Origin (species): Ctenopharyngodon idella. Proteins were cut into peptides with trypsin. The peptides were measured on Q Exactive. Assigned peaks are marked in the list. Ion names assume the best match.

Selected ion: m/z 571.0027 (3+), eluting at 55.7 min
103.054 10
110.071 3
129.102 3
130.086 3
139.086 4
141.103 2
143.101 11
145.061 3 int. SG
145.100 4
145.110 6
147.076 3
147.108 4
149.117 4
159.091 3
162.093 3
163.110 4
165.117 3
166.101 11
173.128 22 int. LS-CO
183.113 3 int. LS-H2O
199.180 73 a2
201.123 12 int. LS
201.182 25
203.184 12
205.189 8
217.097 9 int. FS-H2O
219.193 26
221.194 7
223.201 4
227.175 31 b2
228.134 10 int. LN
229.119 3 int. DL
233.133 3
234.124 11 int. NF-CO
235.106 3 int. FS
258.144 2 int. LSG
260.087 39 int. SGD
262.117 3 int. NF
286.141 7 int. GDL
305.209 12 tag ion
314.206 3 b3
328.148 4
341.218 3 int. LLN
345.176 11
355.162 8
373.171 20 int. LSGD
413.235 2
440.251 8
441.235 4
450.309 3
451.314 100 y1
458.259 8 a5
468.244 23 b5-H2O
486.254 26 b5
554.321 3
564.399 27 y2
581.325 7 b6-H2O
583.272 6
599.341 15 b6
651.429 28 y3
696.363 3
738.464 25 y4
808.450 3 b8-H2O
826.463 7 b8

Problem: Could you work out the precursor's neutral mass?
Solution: 1709.986 Da, i.e. (m/z − 1.00728) × 3.

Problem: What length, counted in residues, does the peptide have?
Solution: It contains 13 residues.

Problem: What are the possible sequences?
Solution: LLSGDLLNFSSLK[+304.2054]
Conf.: 0.99

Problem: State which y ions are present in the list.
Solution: y1, y2, y3 and y4.

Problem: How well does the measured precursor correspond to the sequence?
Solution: Calc. m/z 571.0030, error -0.4 ppm.

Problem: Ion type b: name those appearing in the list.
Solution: b2, b3, b5, b6 and b8.

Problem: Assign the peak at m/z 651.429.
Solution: m/z 651.429 is labelled y3, which refers to the last 3 residues (SLK), charge 1+.